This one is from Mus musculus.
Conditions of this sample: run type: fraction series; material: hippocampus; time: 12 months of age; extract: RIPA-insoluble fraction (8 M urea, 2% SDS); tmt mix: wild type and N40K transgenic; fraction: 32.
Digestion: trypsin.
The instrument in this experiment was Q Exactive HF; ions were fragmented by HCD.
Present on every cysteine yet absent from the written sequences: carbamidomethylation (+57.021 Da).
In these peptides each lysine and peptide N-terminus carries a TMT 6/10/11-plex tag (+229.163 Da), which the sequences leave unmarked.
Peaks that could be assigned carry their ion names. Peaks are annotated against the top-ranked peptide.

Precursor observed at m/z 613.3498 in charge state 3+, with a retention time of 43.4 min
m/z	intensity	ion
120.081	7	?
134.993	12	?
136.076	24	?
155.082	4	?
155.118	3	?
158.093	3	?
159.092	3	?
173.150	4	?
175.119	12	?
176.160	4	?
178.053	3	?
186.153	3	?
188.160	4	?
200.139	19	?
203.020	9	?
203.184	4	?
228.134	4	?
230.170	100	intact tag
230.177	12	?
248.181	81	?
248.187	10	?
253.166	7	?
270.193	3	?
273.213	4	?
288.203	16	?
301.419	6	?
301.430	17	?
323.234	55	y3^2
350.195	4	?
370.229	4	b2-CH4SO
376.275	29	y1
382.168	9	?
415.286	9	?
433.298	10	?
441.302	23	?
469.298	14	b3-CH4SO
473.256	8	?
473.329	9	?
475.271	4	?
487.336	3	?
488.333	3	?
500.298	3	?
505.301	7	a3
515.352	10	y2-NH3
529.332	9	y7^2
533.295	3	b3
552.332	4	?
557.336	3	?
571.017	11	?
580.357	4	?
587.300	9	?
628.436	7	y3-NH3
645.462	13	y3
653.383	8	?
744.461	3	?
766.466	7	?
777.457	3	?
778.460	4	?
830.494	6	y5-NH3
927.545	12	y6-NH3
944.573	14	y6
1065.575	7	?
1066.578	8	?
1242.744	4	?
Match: M(ox)GVM(ox)TLPSDLRK [fairly confident]
Mods: oxidation on M1 and oxidation on M4 | Precursor mass error: +3.7 ppm | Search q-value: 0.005 | Neutral mass: 1837.028 Da | Order not fixed by the main ion series: M1-V3, M4-T5, P7-D9, L10-R11